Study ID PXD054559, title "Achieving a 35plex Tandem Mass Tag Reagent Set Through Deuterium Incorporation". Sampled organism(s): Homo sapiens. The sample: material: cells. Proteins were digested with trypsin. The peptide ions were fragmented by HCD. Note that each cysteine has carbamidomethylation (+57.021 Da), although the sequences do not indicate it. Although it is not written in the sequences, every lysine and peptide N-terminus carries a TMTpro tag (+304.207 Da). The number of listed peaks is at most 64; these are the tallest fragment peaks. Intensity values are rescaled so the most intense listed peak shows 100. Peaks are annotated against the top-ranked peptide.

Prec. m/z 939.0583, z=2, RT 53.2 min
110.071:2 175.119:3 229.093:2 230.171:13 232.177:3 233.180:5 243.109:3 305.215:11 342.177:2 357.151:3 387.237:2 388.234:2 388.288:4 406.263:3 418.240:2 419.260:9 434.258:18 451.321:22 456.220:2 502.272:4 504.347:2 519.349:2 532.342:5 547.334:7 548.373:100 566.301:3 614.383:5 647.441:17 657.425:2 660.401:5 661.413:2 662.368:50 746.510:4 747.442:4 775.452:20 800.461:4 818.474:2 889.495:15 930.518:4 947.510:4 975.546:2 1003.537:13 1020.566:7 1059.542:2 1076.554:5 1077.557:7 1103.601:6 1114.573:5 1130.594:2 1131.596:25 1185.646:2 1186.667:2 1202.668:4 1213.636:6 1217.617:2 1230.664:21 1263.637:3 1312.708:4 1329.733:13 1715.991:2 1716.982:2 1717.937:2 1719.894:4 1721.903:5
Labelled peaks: 451.321 y1 +K; 548.373 y2 +P; 647.441 y3 +V; 746.510 y4 +V; 434.258 b1 +E; 662.368 b3 +LD; 775.452 b4 +I; 889.495 b5 +N; 1003.537 b6 +N; 1131.596 b7 +Q; 1230.664 b8 +V; 1329.733 b9 +V; 1114.573 b7-NH3; 1213.636 b8-NH3; 1312.708 b9-NH3; 406.263 a1; 519.349 a2; 975.546 a6; 1103.601 a7; 1202.668 a8; 229.093 internal NN; 243.109 internal NQ; 342.177 internal INN; 357.151 internal NNQ; 456.220 internal NNQV; 305.215 cleaved tag
Candidate: ELDINNQVVPK
Assignment confidence: firm
Theoretical neutral mass: 1876.0915 Da
Precursor error: +5.6 ppm
Cleavages seen: 9 of 10
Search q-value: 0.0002
Protein: Protein GOLM2 (GOLM2, Q6P4E1)
Residues: 205-215
Protein's organism: Homo sapiens
Precursor neutral mass: 1876.102 Da